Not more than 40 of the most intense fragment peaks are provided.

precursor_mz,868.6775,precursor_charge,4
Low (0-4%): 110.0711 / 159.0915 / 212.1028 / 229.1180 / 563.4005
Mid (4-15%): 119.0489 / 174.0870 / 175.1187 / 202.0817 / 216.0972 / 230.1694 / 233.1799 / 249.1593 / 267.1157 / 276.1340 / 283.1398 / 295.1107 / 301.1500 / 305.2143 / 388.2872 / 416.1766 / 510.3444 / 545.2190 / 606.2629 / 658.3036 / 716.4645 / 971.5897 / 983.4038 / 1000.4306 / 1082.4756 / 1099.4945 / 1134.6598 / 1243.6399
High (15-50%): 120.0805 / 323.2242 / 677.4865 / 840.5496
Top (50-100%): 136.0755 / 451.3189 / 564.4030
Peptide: NSVDELNNNVEAVSQTSSSSFQYMYLLK(+304.21)
Est. probability: 90%
Modified residues: a TMTpro tag on K28
Calculated monoisotopic mass: 3470.6836 Da
Mass error: -0.8 ppm
Cleavages seen: 13 of 27
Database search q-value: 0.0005
Protein: Fibrinogen beta chain (FGB, P02675)
Protein positions: 125-152
Precursor neutral mass: 3470.681 Da
Ions assigned: 120.0805 imm F | 136.0755 imm Y | 174.0870 a2 | 202.0817 b2 | 216.0972 SQ internal | 229.1180 VE internal | 267.1157 YM-CO internal | 276.1340 FQ internal | 283.1398 b3-H2O | 295.1107 YM internal | 301.1500 b3 | 305.2143 tag ion | 416.1766 b4 | 451.3189 y1 | 545.2190 b5 | 564.4030 y2 | 658.3036 b6 | 677.4865 y3 | 840.5496 y4 | 971.5897 y5 | 983.4038 b9-NH3 | 1000.4306 b9 | 1082.4756 b10-NH3 | 1099.4945 b10 | 1134.6598 y6

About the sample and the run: Organism(s): Homo sapiens. Enzymatic digestion was performed using trypsin. Measured on Orbitrap Exploris 480 (HCD).